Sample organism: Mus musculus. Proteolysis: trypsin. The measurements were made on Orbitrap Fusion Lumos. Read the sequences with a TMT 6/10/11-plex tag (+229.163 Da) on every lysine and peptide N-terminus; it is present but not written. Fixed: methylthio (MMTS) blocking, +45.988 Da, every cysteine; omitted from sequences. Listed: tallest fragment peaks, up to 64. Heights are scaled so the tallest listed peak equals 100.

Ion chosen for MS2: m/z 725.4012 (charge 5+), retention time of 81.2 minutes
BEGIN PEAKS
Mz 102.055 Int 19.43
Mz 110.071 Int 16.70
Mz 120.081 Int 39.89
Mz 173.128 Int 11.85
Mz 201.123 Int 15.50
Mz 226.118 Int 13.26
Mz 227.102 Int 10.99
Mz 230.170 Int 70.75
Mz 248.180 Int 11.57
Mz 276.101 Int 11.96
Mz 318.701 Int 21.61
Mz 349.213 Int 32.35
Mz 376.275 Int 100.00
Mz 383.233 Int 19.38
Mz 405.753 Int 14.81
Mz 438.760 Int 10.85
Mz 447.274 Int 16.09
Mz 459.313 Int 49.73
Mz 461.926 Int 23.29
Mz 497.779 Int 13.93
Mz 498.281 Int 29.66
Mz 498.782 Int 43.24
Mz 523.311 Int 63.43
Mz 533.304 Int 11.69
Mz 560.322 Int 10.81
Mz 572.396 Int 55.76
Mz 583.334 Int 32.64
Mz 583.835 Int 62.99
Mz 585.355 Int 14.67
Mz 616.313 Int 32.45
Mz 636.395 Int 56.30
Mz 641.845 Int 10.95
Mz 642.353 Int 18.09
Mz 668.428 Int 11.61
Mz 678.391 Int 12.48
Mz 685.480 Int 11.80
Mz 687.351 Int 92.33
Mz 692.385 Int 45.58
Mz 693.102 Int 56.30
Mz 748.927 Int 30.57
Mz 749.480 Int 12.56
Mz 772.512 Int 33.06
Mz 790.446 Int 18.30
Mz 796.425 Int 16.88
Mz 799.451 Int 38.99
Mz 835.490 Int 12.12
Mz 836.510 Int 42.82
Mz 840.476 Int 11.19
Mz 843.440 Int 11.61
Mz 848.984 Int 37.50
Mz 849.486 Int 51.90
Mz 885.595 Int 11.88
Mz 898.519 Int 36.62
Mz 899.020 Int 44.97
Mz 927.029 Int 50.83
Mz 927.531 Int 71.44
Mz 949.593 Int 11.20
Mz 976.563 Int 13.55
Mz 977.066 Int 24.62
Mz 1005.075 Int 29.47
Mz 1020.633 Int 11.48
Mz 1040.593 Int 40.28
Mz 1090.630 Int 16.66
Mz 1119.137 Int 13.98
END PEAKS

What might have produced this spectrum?
EEQAPQNKITVVGVGAVGM(+15.99)ACAISILM(+15.99)K
Conf.: 99%

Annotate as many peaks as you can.
376.275 y1, 523.311 y2, 636.395 y3, 318.701 y3++, 749.480 y4, 836.510 y5, 949.593 y6, 1020.633 y7, 616.313 b3, 687.351 b4, 692.385 b8++, 748.927 b9++, 799.451 b10++, 848.984 b11++, 898.519 b12++, 927.029 b13++, 976.563 b14++, 1005.075 b15++, 1040.593 b16++, 459.313 y2-CH4SO, 572.396 y3-CH4SO, 685.480 y4-CH4SO, 772.512 y5-CH4SO, 885.595 y6-CH4SO, 790.446 b10-H2O++, 840.476 b11-NH3++, 173.128 internal TV-CO, 201.123 internal TV, 226.118 internal PQ, 276.101 internal GM(+15.99)A, 102.055 imm(E), 230.170 whole tag, 849.486 b11++ isotope, 899.020 b12++ isotope, 927.531 b13++ isotope, 977.066 b14++ isotope

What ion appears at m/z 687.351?
The ion b4 accounts for m/z 687.351: the first 4 residues (EEQA), charge 1+.

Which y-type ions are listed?
y1, y2, y3, y4, y5, y6 and y7.

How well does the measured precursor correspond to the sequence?
The error is +3.3 ppm relative to the theoretical m/z of 725.3988.